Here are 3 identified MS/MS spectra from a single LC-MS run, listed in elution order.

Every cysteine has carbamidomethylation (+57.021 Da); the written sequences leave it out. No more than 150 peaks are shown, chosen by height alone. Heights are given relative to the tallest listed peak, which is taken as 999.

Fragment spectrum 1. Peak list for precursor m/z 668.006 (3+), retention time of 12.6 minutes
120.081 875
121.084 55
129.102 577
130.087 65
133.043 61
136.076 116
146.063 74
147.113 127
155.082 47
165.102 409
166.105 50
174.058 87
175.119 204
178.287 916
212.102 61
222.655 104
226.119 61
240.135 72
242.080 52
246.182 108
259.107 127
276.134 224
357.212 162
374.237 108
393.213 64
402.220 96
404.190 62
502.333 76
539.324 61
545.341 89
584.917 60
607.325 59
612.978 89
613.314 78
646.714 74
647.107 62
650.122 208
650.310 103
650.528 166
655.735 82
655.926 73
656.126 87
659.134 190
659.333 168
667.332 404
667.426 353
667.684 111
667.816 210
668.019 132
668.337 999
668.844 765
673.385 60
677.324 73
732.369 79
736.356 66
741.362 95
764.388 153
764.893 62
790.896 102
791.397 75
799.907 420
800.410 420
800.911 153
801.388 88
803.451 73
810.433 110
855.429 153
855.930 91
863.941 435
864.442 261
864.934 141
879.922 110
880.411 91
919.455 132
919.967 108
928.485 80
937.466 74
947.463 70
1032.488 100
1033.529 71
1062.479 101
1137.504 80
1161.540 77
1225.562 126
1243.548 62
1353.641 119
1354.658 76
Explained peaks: 147.113 y1 +K, 246.182 y2 +V, 374.237 y3 +Q, 502.333 y4 +K, 764.388 y12^2, 799.907 y13^2 +A, 863.941 y14^2 +Q, 276.134 b2 +FQ, 404.190 b3 +Q, 129.102 y1-H2O, 130.087 y1-NH3, 357.212 y3-NH3, 790.896 y13-H2O^2, 855.429 y14-NH3^2, 259.107 b2-NH3, 919.455 b15-H2O^2, 120.081 imm F, 136.076 imm Y, 121.084 imm F iso1, 764.893 y12^2 iso1, 791.397 y13-H2O^2 iso1, 800.410 y13^2 iso1, 800.911 y13^2 iso2, 855.930 y14-NH3^2 iso1, 864.442 y14^2 iso1
Peptide: FQQAGYRDEIEYKQVK (90%)
Mods: none | Theoretical neutral mass: 2000.9956 Da | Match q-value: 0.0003

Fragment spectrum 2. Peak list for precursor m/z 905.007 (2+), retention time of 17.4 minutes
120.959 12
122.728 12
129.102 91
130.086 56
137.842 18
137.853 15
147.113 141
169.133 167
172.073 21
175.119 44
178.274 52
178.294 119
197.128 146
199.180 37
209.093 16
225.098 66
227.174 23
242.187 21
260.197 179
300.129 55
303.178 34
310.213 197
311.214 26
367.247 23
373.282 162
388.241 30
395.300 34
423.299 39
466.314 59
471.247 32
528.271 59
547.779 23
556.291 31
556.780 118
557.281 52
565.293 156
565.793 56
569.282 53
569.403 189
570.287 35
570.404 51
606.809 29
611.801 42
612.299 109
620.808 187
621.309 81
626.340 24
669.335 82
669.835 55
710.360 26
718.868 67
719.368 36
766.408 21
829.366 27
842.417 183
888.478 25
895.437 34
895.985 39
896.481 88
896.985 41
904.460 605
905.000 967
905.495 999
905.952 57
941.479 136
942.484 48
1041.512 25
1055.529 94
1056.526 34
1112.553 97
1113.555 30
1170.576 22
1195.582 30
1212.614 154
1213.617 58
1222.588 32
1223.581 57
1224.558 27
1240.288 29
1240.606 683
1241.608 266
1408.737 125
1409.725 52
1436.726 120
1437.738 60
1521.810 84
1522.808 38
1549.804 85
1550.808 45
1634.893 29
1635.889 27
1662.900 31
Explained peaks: 147.113 y1 +K, 260.197 y2 +L, 373.282 y3 +L, 569.403 y5 +PV, 367.247 b3 +RPL, 466.314 b4 +V, 626.340 b5 +C, 842.417 b7 +SE, 941.479 b8 +V, 471.247 b8^2, 1055.529 b9 +N, 528.271 b9^2, 1112.553 b10 +G, 556.780 b10^2, 1240.606 b11 +Q, 620.808 b11^2, 669.335 b12^2 +P, 1436.726 b13 +V, 718.868 b13^2, 1549.804 b14 +L, 1662.900 b15 +L, 129.102 y1-H2O, 130.086 y1-NH3, 242.187 y2-H2O, 1634.893 y15-H2O, 547.779 b10-H2O^2, 1222.588 b11-H2O, 1223.581 b11-NH3, 611.801 b11-H2O^2, 612.299 b11-NH3^2, 710.360 b13-NH3^2, 766.408 b14-H2O^2, 1212.614 a11, 1408.737 a13, 1521.810 a14, 905.000 p^2, 169.133 internal PV-CO, 172.073 internal NG, 197.128 internal PV, 199.180 internal LL-CO, 227.174 internal LL, 300.129 internal NGQ, 310.213 internal PLV, 423.299 internal PVLL, 311.214 internal PLV iso1, 557.281 b10^2 iso1, 570.404 y5 iso1, 621.309 b11^2 iso1, 669.835 b12^2 iso1, 719.368 b13^2 iso1, 905.495 p^2 iso1, 942.484 b8 iso1, 1056.526 b9 iso1, 1113.555 b10 iso1, 1213.617 a11 iso1, 1241.608 b11 iso1, 1437.738 b13 iso1, 1522.808 a14 iso1, 1550.808 b14 iso1, 1635.889 y15-H2O iso1
Peptide: RPLVCSEVNGQPVLLK (99%)
Mods: only the fixed ones | Theoretical neutral mass: 1807.9978 Da | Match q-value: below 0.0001

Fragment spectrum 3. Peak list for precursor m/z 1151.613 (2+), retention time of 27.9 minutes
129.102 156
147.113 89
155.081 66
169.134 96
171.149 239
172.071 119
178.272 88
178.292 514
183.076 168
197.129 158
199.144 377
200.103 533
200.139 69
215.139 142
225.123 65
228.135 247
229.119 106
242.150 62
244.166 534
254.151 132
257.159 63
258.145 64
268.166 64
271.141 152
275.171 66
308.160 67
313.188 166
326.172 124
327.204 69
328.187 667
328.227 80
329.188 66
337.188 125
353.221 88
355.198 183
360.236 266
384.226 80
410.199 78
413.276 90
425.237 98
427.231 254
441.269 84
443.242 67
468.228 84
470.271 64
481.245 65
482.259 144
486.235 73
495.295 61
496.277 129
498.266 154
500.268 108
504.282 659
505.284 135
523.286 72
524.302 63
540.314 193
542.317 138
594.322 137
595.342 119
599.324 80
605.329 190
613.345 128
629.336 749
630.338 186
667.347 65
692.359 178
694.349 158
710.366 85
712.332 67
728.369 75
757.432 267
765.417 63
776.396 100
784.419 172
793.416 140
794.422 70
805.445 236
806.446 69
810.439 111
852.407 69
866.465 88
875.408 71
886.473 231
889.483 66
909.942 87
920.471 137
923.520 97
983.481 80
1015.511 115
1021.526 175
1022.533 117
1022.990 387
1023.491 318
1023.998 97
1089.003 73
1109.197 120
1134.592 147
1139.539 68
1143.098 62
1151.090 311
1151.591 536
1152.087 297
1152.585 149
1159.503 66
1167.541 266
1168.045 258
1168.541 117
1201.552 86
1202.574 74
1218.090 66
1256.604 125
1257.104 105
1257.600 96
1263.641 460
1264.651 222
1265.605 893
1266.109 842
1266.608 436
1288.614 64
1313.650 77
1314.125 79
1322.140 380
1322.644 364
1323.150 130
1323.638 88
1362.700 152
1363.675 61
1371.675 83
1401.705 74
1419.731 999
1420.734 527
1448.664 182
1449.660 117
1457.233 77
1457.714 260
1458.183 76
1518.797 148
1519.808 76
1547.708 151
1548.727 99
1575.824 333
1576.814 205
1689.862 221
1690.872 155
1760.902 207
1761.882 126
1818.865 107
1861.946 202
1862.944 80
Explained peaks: 147.113 y1 +K, 244.166 y2 +P, 504.282 y4 +PY, 605.329 y5 +T, 692.359 y6 +S, 805.445 y7 +L, 920.471 y8 +D, 1021.526 y9 +T, 1134.592 y10 +L, 1263.641 y11 +E, 1362.700 y12 +V, 1419.731 y13 +G, 710.366 y13^2, 1518.797 y14 +V, 1575.824 y15 +G, 1689.862 y16 +N, 1760.902 y17 +A, 1861.946 y18 +T, 199.144 b2 +VV, 328.187 b3 +E, 441.269 b4 +I, 542.317 b5 +T, 784.419 b8 +ANG, 129.102 y1-H2O, 1401.705 y13-H2O, 524.302 b5-H2O, 595.342 b6-H2O, 866.465 b9-NH3, 171.149 a2, 413.276 a4, 1143.098 p-NH3^2, 271.141 internal NGV, 313.188 internal GVGV, 329.188 b3 iso1, 505.284 y4 iso1, 806.446 y7 iso1, 1022.533 y9 iso1, 1264.651 y11 iso1, 1420.734 y13 iso1, 1519.808 y14 iso1, 1690.872 y16 iso1, 1862.944 y18 iso1
Peptide: VVEITANGVGVELTDLSTPYPK (99%)
Mods: none | Theoretical neutral mass: 2301.2104 Da | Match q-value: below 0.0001

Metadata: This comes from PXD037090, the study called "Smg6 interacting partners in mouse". The sample was obtained from Mus musculus. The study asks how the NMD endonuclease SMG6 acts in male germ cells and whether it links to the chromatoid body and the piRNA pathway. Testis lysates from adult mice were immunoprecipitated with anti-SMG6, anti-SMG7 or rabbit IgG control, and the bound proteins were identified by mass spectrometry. Digested with trypsin. Instrument and fragmentation method: LTQ Orbitrap Elite, HCD.